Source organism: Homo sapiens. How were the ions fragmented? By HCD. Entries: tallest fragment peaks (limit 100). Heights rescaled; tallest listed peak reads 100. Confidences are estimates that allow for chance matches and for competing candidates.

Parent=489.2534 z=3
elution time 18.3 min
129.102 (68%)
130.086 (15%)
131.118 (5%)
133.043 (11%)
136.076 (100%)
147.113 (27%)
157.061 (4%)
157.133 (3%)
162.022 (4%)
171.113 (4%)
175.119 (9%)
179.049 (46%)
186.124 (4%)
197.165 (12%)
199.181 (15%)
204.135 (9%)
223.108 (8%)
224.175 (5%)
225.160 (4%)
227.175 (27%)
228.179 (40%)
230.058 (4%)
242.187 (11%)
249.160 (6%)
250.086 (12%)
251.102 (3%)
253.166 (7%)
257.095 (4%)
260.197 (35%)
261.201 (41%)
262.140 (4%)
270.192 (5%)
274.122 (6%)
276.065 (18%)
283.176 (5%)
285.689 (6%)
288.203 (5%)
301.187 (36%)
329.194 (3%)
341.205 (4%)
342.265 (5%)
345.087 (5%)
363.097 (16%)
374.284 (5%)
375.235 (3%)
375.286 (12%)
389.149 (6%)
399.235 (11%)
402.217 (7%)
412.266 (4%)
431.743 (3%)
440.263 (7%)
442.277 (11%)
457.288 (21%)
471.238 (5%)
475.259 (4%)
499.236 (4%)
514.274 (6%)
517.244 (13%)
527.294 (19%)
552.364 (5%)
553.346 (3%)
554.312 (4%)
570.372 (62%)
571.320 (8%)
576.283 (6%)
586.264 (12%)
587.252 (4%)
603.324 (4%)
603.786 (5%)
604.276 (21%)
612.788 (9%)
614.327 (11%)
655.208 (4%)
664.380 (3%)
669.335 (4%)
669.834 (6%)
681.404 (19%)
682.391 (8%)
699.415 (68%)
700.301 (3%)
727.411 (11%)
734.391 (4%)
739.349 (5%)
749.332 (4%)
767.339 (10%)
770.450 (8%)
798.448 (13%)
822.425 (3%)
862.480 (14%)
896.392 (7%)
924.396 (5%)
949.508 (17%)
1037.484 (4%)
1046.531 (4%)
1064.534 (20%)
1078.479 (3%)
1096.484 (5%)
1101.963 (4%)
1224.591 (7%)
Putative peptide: KLC[+57.0215]DSYEIRPGK 0.99
Chemical formula: C63H104N18O20S
Monoisotopic mass: 1464.7395 Da
Precursor mass error: -0.8 ppm
Backbone bonds with an ion: 11 of 11
Order not shown by the fragments: none
Matched peaks: 129.102 [y(1)-H2O+], 130.086 [y(1)-NH3+], 133.043 [C(cam) immonium], 136.076 [Y immonium], 147.113 [y(1)+], 186.124 [y(2)-H2O+], 204.135 [y(2)+], 223.108 [int SY-CO], 224.175 [b(2)-H2O+], 225.160 [b(2)-NH3+], 242.187 [b(2)+], 251.102 [int SY], 270.192 [int IR], 274.122 [int LC[+57.0215]], 276.065 [int C[+57.0215]D], 283.176 [y(3)-H2O+], 285.689 [y(5)++], 301.187 [y(3)+], 341.205 [y(6)-H2O++], 345.087 [int C[+57.0215]DS-H2O], 363.097 [int C[+57.0215]DS], 389.149 [int LC[+57.0215]D], 399.235 [int EIR], 402.217 [b(3)+], 431.743 [y(7)++], 440.263 [y(4)-NH3+], 457.288 [y(4)+], 475.259 [y(8)++], 499.236 [b(4)-H2O+], 517.244 [b(4)+], 553.346 [y(5)-NH3+], 570.372 [y(5)+], 576.283 [a(5)+], 586.264 [b(5)-H2O+], 587.252 [b(5)-NH3+], 603.786 [y(10)-H2O++], 604.276 [b(5)+], 612.788 [y(10)++], 669.335 [y(11)++], 669.834 [y(11)++ 13C], 681.404 [y(6)-H2O+], 682.391 [y(6)-NH3+], 699.415 [y(6)+], 739.349 [a(6)+], 749.332 [b(6)-H2O+], 767.339 [b(6)+], 862.480 [y(7)+], 949.508 [y(8)+], 1046.531 [y(9)-H2O+], 1064.534 [y(9)+]